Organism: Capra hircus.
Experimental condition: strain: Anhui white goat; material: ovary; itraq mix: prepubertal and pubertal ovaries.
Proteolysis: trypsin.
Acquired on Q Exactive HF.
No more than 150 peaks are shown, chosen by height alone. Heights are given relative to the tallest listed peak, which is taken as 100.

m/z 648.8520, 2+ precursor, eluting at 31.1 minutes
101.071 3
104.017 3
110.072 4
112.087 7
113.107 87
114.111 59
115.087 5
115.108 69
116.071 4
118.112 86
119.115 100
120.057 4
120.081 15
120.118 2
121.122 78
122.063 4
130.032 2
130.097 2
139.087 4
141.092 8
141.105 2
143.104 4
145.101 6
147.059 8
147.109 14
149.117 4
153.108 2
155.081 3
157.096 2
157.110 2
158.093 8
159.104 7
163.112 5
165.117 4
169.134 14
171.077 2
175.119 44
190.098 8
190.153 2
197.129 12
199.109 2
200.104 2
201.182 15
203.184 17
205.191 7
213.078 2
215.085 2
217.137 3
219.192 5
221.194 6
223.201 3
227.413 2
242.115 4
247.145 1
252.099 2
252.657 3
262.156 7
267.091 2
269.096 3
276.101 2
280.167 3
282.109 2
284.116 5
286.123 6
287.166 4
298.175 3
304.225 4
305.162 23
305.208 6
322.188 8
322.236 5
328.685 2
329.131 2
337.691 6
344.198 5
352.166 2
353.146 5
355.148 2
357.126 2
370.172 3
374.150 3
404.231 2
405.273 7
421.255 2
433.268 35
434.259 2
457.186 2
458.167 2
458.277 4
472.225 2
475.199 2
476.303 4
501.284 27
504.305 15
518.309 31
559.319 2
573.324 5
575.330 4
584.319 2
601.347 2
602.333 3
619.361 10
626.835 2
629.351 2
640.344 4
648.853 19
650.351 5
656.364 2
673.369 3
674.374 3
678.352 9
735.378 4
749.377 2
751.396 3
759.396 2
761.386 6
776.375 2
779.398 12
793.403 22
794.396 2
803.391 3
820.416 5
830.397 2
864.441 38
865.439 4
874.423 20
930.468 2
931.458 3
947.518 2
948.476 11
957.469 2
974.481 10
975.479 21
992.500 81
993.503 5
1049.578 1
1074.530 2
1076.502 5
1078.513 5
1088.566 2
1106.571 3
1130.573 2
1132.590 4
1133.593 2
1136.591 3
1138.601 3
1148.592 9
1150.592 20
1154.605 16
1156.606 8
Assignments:
  175.119 y1
  322.188 y2
  421.255 y3
  518.309 y4
  619.361 y5
  793.403 y6
  864.441 y7
  433.268 b1
  504.305 b2
  678.352 b3
  779.398 b4
  157.110 y1-H2O
  158.093 y1-NH3
  305.162 y2-NH3
  404.231 y3-NH3
  501.284 y4-NH3
  601.347 y5-H2O
  602.333 y5-NH3
  776.375 y6-NH3
  761.386 b4-H2O
  405.273 a1
  640.344 precursor-NH3++
  648.853 precursor++
  280.167 int TPV-H2O
  298.175 int TPV
  344.198 int PVF
  472.225 int C[+71.0371]TPV
  101.071 imm(Q)
  112.087 imm(R-NH3)
  113.107 tag reporter
  114.111 tag reporter
  115.108 tag reporter
  118.112 tag reporter
  119.115 tag reporter
  120.118 tag reporter
  121.122 tag reporter
  865.439 y7 13C
First choice: [+304.2054]-QAC[+71.0371]TPVFR (90%)
Modifications: an iTRAQ 8-plex tag on the N-terminus and propionamide on C3; Formula: C50[13C]7H93N16[15N]O15S; Calculated mass: 1295.6963 Da; Intensity explained: 58%; Bonds covered: 7 of 7; From protein: Serine hydroxymethyltransferase (SHMT2, A0A452DPN1); Protein positions: 339-346; Organism: Capra hircus; Order not shown by the fragments: none